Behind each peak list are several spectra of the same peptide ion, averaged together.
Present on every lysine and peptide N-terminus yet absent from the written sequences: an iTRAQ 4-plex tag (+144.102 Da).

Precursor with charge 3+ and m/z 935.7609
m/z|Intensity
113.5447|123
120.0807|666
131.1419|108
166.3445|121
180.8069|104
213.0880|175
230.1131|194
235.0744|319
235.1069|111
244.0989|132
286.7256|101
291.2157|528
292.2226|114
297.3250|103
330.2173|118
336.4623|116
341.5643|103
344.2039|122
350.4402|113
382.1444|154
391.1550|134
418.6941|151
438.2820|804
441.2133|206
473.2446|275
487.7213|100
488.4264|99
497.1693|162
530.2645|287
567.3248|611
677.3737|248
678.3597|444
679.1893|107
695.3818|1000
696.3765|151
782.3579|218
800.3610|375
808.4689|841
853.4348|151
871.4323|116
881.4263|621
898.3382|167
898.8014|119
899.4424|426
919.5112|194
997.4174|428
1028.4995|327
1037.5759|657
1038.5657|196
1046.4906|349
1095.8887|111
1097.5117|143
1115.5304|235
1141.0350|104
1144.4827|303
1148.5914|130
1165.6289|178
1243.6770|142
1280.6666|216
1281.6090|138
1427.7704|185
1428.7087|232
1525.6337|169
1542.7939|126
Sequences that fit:
1. AGAEGS[Phospho]SNVFSM[Oxidation]FDQTQIQEFK - moderate
2. AGAEGSS[Phospho]NVFSM[Oxidation]FDQTQIQEFK - very weak
Protein's organism: Mus musculus
Ions assigned under the best match:
m/z 291.2157: y1
m/z 438.2820: y2
m/z 567.3248: y3
m/z 695.3818: y4
m/z 808.4689: y5
m/z 1037.5759: y7
m/z 1165.6289: y8
m/z 1280.6666: y9
m/z 344.2039: b3
m/z 473.2446: b4
m/z 530.2645: b5
m/z 898.3382: b8
m/z 997.4174: b9
m/z 1144.4827: b10
m/z 1525.6337: b13
m/z 677.3737: y4-H2O
m/z 678.3597: y4-NH3
m/z 919.5112: y6-NH3
m/z 1148.5914: y8-NH3
m/z 800.3610: b8-H3PO4
m/z 899.4424: b9-H3PO4
m/z 1046.4906: b10-H3PO4
m/z 230.1131: int QT
m/z 235.0744: int SM[Oxidation]
m/z 235.1069: int FS
m/z 382.1444: int FSM[Oxidation]
m/z 391.1550: int FDQ
m/z 497.1693: int SM[Oxidation]FD
m/z 120.0807: imm(F)
m/z 292.2226: y1 iso1
m/z 696.3765: y4 iso1
m/z 1038.5657: y7 iso1

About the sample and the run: The sample derives from Mus musculus. Note that fragmentation was by HCD.